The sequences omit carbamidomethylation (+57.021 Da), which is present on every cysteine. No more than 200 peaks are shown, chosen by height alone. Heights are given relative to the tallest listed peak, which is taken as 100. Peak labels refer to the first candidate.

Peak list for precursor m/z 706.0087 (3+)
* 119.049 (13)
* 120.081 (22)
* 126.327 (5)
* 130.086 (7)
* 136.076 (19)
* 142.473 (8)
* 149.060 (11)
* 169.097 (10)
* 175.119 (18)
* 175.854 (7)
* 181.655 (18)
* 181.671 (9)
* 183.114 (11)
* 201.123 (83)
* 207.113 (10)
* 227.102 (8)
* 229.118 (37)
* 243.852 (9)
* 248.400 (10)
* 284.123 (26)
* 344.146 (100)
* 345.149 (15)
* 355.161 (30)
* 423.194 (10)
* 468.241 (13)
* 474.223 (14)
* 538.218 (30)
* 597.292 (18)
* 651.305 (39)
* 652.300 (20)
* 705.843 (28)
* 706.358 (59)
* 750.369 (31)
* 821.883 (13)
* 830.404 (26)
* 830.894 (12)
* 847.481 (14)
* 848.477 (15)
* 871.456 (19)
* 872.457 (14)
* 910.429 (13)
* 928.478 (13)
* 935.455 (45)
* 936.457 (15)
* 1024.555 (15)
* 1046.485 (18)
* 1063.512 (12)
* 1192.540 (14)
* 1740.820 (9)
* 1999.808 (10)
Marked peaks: 423.19 [y3 +M(ox)EK] | 538.22 [y4 +D] | 651.31 [y5 +I] | 750.37 [y6 +V] | 935.46 [y8 +GQ] | 1063.51 [y9 +Q] | 1192.54 [y10 +E] | 830.40 [y15++] | 229.12 [b2 +DL] | 344.15 [b3 +D] | 130.09 [y1-NH3] | 474.22 [y4-CH4SO] | 871.46 [y8-CH4SO] | 1046.49 [y9-NH3] | 821.88 [y15-NH3++] | 201.12 [a2] | 169.10 [int PA] | 284.12 [int PAD] | 355.16 [int PADA] | 597.29 [int PADALE] | 345.15 [b3 isotope] | 872.46 [y8-CH4SO isotope] | 936.46 [y8 isotope]
Leading candidate: DLDLPADALEQGQVIDM(ox)EK 0.99
Precursor mass error: +0.0 ppm | Bond coverage: 10 of 18 | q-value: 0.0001 | Protein: Possible bifunctional enzyme long-chain acyl-CoA synthase and lipase (Rv1683, O33185) | Position in protein: 573-591 | Precursor neutral mass: 2115.004 Da

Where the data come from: The origin of the sample is Mycobacterium tuberculosis H37Rv. The protease here was trypsin. The mass spectrometer was Orbitrap Eclipse.